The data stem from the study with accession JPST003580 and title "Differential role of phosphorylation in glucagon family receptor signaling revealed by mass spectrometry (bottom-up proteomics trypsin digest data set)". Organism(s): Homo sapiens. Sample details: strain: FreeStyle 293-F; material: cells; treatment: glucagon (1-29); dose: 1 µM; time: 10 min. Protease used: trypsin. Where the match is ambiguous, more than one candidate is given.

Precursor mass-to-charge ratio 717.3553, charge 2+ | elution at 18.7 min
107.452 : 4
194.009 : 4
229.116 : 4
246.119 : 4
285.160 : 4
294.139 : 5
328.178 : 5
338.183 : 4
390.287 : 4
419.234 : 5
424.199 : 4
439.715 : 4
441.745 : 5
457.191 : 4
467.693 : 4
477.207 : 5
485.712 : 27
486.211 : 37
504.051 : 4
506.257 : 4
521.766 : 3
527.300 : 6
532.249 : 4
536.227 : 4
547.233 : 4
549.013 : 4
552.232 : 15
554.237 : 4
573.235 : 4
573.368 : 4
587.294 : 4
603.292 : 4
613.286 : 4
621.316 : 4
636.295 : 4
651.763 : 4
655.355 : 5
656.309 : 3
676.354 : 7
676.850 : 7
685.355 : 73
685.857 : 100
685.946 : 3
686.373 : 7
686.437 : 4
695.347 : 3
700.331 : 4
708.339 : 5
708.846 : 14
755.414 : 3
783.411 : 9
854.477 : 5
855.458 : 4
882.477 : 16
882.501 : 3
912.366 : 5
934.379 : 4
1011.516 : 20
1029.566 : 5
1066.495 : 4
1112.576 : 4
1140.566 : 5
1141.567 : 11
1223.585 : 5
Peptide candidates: {"(+57.02)-RALEQQVEEM(+15.99)K": 0.30, "RALE(+57.02)QQVEEM(+15.99)K": 0.05}
The fragments leave the site open.
Neutral mass: 1432.696 Da
Matched peaks, taking the likeliest candidate: y4 (552.232) | b4 (527.300) | b5 (655.355) | b5²⁺ (328.178) | b6 (783.411) | b7 (882.477) | b7²⁺ (441.745) | b8 (1011.516) | b8²⁺ (506.257) | b9 (1140.566) | a6 (755.414) | a7 (854.477) | a9 (1112.576) | p-CH4SO²⁺ (685.355) | p-H2O²⁺ (708.339) | p-NH3²⁺ (708.846) | p-CH4SO²⁺ 13C (685.857)